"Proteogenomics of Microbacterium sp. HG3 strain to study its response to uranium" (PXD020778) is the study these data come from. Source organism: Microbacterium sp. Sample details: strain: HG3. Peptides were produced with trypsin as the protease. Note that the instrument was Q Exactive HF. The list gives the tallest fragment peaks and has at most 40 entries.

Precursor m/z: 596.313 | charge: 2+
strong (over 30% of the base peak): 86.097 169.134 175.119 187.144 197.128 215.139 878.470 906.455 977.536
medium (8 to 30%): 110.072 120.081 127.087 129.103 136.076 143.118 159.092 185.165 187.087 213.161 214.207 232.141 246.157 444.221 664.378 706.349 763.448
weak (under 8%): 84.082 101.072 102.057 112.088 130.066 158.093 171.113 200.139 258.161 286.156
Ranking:
1) VWSLYVPN(+0.98)GR (very high, 98%)
Modified residues: deamidation on N8; Monoisotopic mass: 1190.6084 Da; Matched intensity: 30%; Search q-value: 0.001; Neutral mass: 1190.611 Da; Stretches of unproven order: V1-W2, S3-L4, Y5-V6, P7-N8
Interpreted peaks: 86.097 imm L/I | 112.088 imm R-NH3 | 136.076 imm Y | 158.093 y1-NH3 | 159.092 imm W | 175.119 y1 | 232.141 y2 | 258.161 a2 | 286.156 b2 | 444.221 y4 | 706.349 y6